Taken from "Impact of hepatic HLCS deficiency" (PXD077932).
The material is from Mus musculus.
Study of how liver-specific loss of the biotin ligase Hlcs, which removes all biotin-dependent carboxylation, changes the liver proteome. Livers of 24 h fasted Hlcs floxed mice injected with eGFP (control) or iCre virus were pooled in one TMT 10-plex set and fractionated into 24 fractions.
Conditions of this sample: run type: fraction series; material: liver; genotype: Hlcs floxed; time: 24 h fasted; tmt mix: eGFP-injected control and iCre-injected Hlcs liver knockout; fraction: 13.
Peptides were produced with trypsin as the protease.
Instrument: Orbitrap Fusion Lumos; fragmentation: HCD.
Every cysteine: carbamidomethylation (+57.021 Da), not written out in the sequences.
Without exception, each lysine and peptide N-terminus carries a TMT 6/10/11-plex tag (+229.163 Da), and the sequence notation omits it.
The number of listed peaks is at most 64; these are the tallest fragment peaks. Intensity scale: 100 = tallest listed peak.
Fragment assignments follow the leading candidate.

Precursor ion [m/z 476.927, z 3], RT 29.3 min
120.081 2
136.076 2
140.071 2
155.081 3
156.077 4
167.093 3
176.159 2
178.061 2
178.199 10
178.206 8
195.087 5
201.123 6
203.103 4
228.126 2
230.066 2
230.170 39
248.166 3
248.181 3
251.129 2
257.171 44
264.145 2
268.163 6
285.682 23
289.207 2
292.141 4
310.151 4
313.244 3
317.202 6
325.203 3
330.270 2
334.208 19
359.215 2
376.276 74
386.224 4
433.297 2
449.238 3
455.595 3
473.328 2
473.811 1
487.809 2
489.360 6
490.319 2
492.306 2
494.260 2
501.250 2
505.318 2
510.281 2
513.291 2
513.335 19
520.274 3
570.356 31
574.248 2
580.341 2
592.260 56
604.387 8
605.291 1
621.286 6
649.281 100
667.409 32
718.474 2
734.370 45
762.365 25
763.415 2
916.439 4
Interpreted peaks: 376.276 (y1 +K), 513.335 (y2 +H), 257.171 (y2^2+), 570.356 (y3 +G), 285.682 (y3^2+), 667.409 (y4 +P), 334.208 (y4^2+), 317.202 (b1 +S), 592.260 (b3 +CN[+0.9840]), 649.281 (b4 +G), 762.365 (b5 +L), 916.439 (b7 +PG), 574.248 (b3-H2O), 289.207 (a1), 449.238 (a2), 621.286 (a4), 734.370 (a5), 155.081 (PG internal), 167.093 (GH-CO internal), 195.087 (GH internal), 268.163 (GLP internal), 292.141 (PGH internal), 230.170 (tag ion)
Assignment: SCN[+0.9840]GLPGHK (very high)
Modified residues: deamidation on N3 | Elemental formula: C55[13C]8H103N15[15N]2O18S | Theoretical neutral mass: 1427.7597 Da | Bonds covered: 7 of 8 | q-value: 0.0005 | Source protein: ATP-binding cassette sub-family C member 6 (Abcc6, Q9R1S7) | Residues: 265-273 | Neutral mass: 1427.759 Da | Order not fixed by the main ion series: C2-N3